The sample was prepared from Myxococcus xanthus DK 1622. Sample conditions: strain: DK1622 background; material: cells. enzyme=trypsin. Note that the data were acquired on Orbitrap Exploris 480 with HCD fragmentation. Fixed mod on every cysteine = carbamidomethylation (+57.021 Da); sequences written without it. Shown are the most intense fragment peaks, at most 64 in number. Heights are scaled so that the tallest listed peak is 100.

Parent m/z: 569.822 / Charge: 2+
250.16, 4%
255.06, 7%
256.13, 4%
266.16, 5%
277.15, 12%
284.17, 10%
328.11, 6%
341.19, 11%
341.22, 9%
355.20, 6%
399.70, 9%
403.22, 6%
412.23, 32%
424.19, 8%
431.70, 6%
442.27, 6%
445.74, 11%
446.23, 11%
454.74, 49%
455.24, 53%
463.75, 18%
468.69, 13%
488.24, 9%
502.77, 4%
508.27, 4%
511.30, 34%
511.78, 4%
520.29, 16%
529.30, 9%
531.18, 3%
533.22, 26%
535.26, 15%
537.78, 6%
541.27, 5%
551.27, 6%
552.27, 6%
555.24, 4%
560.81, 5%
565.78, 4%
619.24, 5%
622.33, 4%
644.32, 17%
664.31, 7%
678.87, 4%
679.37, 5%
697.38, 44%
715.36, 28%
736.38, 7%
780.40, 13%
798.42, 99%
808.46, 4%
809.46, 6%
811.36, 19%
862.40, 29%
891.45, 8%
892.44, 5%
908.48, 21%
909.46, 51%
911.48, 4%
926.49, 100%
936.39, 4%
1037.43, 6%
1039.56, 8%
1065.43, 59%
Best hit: VIQTWVAGHK
Posterior probability: 0.99
Modified residues: none; Matched intensity: 58%; Protein: Dihydroorotase (pyrC, Q1D6L8); Protein positions: 414-423
Annotated peaks: 284.17 -> y2; 341.19 -> y3; 412.23 -> y4; 511.30 -> y5; 697.38 -> y6; 798.42 -> y7; 926.49 -> y8; 463.75 -> y8^2+; 1039.56 -> y9; 520.29 -> y9^2+; 341.22 -> b3; 442.27 -> b4; 266.16 -> y2-18; 780.40 -> y7-18; 908.48 -> y8-18; 909.46 -> y8-17; 454.74 -> y8-18^2+; 455.24 -> y8-17^2+; 511.78 -> y9-17^2+; 560.81 -> p-18^2+